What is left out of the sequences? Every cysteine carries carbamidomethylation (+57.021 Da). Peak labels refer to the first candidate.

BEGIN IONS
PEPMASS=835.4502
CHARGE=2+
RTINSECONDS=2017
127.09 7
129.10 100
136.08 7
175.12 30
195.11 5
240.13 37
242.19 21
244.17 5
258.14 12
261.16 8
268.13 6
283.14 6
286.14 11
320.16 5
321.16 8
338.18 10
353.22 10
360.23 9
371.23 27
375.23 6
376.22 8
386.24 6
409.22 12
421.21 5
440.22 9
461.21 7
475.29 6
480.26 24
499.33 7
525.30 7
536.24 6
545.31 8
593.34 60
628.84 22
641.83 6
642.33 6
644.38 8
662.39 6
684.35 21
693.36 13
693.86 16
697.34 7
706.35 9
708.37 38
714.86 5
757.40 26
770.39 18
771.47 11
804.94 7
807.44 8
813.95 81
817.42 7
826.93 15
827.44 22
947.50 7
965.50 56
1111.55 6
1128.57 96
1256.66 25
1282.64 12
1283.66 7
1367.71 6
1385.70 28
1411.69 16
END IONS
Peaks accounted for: y1 (175.12), y2 (338.18), y3 (409.22), y4 (480.26), y5 (593.34), y6 (708.37), y8 (965.50), y9 (1128.57), y10 (1256.66), y10(2+) (628.84), y11 (1385.70), y11(2+) (693.36), y12(2+) (757.40), y2-NH3 (321.16), y8-H2O (947.50), y11-H2O(2+) (684.35), b4-NH3 (525.30), a1 (129.10), a3 (386.24), parent-NH3(2+) (826.93), internal KE-H2O (240.13), internal KE (258.14), internal EKY (421.21), immonium Y (136.08), y11(2+) isotope (693.86), parent-NH3(2+) isotope (827.44)
Suggested sequence: [+43.0058]-LKEKYEKDIAAYR
Confidence in the match: 0.99
Formula: C75H120N20O23 | Calculated mass: 1668.8835 Da | Mass error: +1.4 ppm | Matched intensity: 64%

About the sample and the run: Source species: Homo sapiens. Sample conditions: clinical group: histologically normal; time: fetal; material: ovary; extract: basic reversed-phase peptide fractionation; method: basic reversed-phase fractionation, LTQ Orbitrap Elite; fraction: 13. Digestion: trypsin. Fragmented by HCD.